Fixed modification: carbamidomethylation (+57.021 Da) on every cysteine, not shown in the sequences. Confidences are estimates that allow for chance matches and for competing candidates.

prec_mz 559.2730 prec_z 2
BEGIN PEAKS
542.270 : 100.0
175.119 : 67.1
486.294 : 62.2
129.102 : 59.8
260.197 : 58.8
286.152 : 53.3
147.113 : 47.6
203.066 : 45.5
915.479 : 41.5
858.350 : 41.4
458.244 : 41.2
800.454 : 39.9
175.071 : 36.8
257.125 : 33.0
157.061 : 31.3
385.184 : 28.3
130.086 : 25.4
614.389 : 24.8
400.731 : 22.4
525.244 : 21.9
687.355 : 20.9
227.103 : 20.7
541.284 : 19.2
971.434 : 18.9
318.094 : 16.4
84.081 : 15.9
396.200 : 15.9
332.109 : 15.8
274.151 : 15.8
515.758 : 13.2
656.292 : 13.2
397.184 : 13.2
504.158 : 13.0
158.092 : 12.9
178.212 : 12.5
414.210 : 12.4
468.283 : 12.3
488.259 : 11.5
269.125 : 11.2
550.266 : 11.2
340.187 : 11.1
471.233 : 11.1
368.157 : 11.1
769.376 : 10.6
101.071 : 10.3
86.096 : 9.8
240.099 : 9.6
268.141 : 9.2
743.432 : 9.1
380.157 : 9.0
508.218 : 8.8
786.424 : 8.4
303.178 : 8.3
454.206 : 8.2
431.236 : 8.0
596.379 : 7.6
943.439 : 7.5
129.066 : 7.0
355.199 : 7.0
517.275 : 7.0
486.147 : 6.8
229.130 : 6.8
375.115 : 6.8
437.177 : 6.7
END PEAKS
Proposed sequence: SDN(+0.98)GEKPEIK
Confidence: 0.99
Precursor error: +1.4 ppm
Bonds covered: 8 of 9
Assigned peaks:
BEGIN PEAKS
542.270 : 100.0 = unknown
175.119 : 67.1 = unknown
486.294 : 62.2 = y4
129.102 : 59.8 = y1-H2O
260.197 : 58.8 = y2
286.152 : 53.3 = unknown
147.113 : 47.6 = y1
203.066 : 45.5 = b2
915.479 : 41.5 = y8
858.350 : 41.4 = b8
458.244 : 41.2 = y8++
800.454 : 39.9 = y7
175.071 : 36.8 = a2
257.125 : 33.0 = unknown
157.061 : 31.3 = unknown
385.184 : 28.3 = unknown
130.086 : 25.4 = y1-NH3
614.389 : 24.8 = y5
400.731 : 22.4 = y7++
525.244 : 21.9 = unknown
687.355 : 20.9 = unknown
227.103 : 20.7 = internal-PE
541.284 : 19.2 = unknown
971.434 : 18.9 = b9
318.094 : 16.4 = b3
84.081 : 15.9 = imm K-NH3
396.200 : 15.9 = unknown
332.109 : 15.8 = unknown
274.151 : 15.8 = unknown
515.758 : 13.2 = y9++
656.292 : 13.2 = unknown
397.184 : 13.2 = unknown
504.158 : 13.0 = b5
158.092 : 12.9 = unknown
178.212 : 12.5 = unknown
414.210 : 12.4 = unknown
468.283 : 12.3 = y4-H2O
488.259 : 11.5 = unknown
269.125 : 11.2 = unknown
550.266 : 11.2 = prec-H2O++
340.187 : 11.1 = internal-PEI
471.233 : 11.1 = unknown
368.157 : 11.1 = unknown
769.376 : 10.6 = unknown
101.071 : 10.3 = unknown
86.096 : 9.8 = imm L/I
240.099 : 9.6 = unknown
268.141 : 9.2 = unknown
743.432 : 9.1 = y6
380.157 : 9.0 = unknown
508.218 : 8.8 = unknown
786.424 : 8.4 = unknown
303.178 : 8.3 = unknown
454.206 : 8.2 = unknown
431.236 : 8.0 = unknown
596.379 : 7.6 = y5-H2O
943.439 : 7.5 = a9
129.066 : 7.0 = unknown
355.199 : 7.0 = internal-EKP
517.275 : 7.0 = unknown
486.147 : 6.8 = b5-H2O
229.130 : 6.8 = unknown
375.115 : 6.8 = b4
437.177 : 6.7 = unknown
END PEAKS

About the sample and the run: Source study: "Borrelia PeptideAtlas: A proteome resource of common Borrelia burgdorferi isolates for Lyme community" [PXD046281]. Derived from Borreliella burgdorferi. Sample details: run type: fraction series; strain: B31-5A4; extract: total proteome, high pH reversed-phase fractionation; fraction: fraction 3.